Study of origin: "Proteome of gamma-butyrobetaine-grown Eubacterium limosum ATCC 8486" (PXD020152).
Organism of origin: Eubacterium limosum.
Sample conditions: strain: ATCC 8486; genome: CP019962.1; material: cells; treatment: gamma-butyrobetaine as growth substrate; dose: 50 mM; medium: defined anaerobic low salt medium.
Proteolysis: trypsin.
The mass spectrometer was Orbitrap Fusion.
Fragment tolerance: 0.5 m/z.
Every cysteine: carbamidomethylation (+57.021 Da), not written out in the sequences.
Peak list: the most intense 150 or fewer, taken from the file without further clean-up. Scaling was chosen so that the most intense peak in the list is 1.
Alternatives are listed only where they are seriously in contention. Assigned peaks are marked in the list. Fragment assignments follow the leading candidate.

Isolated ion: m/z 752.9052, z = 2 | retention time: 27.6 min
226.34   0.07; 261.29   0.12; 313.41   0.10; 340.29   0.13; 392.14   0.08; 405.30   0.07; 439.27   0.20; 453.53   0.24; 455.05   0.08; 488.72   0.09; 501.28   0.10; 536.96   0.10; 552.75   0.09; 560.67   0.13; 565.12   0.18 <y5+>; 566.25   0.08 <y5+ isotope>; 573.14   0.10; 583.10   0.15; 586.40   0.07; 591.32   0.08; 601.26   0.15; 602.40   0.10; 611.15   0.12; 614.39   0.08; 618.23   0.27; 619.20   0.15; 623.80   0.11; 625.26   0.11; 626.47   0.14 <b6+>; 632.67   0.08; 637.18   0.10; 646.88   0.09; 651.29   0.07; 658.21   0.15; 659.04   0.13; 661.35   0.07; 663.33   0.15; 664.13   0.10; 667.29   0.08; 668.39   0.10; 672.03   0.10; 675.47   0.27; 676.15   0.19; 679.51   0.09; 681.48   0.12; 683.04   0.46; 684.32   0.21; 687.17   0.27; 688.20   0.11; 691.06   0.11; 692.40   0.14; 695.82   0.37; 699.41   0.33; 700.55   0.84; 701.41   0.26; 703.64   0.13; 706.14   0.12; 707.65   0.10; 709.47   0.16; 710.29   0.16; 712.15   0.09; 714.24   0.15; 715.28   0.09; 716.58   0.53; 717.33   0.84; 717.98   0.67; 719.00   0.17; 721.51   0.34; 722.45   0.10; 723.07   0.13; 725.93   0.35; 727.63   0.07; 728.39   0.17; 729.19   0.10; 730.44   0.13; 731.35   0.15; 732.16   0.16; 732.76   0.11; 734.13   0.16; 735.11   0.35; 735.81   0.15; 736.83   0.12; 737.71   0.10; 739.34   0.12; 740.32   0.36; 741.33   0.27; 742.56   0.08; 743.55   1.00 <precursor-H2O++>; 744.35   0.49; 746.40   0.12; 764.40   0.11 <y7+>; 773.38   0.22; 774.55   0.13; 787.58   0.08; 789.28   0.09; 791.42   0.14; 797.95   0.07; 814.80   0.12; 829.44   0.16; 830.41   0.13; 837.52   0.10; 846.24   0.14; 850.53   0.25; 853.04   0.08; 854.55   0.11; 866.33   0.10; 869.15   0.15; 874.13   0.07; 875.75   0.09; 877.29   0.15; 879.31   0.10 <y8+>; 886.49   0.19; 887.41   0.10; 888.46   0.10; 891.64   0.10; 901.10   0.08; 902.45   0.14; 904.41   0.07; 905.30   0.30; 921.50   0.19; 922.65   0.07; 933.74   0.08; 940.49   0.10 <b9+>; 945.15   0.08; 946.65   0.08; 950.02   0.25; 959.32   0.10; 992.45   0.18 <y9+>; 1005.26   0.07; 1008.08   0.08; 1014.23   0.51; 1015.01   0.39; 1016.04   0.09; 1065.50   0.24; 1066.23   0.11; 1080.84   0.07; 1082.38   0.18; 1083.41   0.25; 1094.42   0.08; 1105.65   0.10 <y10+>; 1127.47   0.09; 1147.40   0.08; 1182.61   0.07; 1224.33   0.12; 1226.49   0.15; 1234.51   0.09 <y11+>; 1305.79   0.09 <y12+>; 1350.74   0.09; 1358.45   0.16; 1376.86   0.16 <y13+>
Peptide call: KAAELLDQAGFVDK 90%
Mods: none
Theoretical neutral mass: 1503.7933 Da
Bond coverage: 8 of 13
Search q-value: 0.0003
Measured neutral mass: 1503.796 Da